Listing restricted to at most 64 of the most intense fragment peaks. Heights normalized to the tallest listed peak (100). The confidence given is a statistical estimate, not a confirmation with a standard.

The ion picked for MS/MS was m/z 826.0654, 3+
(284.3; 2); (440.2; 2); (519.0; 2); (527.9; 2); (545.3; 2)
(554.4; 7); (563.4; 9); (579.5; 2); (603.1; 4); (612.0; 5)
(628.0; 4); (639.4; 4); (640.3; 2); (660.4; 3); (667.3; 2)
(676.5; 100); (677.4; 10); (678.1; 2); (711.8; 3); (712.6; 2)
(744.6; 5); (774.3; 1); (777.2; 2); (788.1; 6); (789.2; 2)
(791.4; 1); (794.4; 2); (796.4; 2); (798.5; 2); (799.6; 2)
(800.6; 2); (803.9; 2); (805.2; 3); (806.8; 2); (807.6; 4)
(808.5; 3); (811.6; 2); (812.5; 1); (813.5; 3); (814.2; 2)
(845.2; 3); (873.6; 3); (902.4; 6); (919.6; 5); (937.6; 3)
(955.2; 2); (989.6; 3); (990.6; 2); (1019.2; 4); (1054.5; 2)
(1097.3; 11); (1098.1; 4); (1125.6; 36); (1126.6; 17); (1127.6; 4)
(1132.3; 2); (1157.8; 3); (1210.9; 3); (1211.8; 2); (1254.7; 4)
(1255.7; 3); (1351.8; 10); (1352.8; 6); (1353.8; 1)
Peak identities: {"y10": 902.4, "y11": 989.6, "y13": 1157.8, "y14": 1254.7, "y14^2": 628.0, "y15": 1351.8, "y15^2": 676.5, "y16^2": 711.8, "y21^2": 919.6, "y22^2": 955.2, "b7": 639.4, "b13": 1125.6, "b13^2": 563.4, "b14^2": 612.0, "b15^2": 660.4, "b17^2": 744.6, "b18^2": 788.1, "b20^2": 845.2, "b21^2": 873.6, "b23^2": 937.6, "b25^2": 1097.3, "b7 isotope": 640.3, "y11 isotope": 990.6, "b13 isotope": 1126.6, "y14 isotope": 1255.7, "y15 isotope": 1352.8}
Top candidate: GRPEGAAPSSGSAPPPASGGGGAYRPPA
Certainty: confident
Modifications: none; Monoisotopic mass: 2475.1891 Da; Precursor mass error: -5.9 ppm; Share of listed intensity explained: 72%; Bonds covered: 12 of 27

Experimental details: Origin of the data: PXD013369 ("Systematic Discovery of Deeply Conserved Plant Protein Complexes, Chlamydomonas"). Sampled organism(s): Chlamydomonas reinhardtii. Experimental condition: run type: fraction series; strain: UTEX 2337 (cell wall-less); material: whole cells; extract: nuclear extract (CelLytic PN kit); method: size exclusion fractionation (BioSep-SEC-s4000), Orbitrap Fusion; fraction: 34. Proteins were subjected to digestion with trypsin. Fragments were measured at unit resolution, so match them within 0.5 m/z.